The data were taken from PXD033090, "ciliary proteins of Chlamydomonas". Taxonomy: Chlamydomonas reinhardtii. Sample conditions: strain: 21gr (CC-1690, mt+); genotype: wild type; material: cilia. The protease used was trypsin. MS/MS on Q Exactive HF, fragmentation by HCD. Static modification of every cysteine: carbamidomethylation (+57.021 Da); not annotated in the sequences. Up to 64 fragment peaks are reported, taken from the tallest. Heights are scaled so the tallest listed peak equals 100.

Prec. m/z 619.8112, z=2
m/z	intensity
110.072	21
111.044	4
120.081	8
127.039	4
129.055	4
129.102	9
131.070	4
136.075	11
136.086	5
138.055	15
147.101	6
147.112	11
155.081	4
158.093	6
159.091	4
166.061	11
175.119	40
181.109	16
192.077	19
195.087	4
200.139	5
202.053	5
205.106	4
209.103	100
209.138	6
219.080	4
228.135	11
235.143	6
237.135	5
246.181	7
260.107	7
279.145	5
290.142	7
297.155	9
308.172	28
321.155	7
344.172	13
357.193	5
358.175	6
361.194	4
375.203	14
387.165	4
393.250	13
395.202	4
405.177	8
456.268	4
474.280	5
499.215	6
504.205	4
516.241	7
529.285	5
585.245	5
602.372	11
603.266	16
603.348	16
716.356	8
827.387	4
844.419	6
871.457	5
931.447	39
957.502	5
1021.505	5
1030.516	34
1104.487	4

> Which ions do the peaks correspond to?
* 110.072 = imm. H
* 158.093 = y(1)-NH3
* 175.119 = y(1)
* 181.109 = a(2)
* 209.103 = b(2)
* 209.138 = int. HV-CO
* 237.135 = int. HV
* 308.172 = b(3)
* 395.202 = b(4)
* 499.215 = y(4)-NH3
* 516.241 = y(4)
* 716.356 = y(6)
* 827.387 = y(7)-NH3
* 844.419 = y(7)
* 931.447 = y(8)
* 1030.516 = y(9)

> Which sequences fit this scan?
AHVSQLSPEDR
Posterior probability: 99%

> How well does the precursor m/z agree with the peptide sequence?
Computed m/z 619.8098, giving +2.2 ppm error.

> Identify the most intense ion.
Ion b(2) is the peak at m/z 209.103: the first 2 residues (AH), charge 1+.

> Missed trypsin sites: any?
Zero.

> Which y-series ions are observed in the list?
y1, y4, y6, y7, y8 and y9.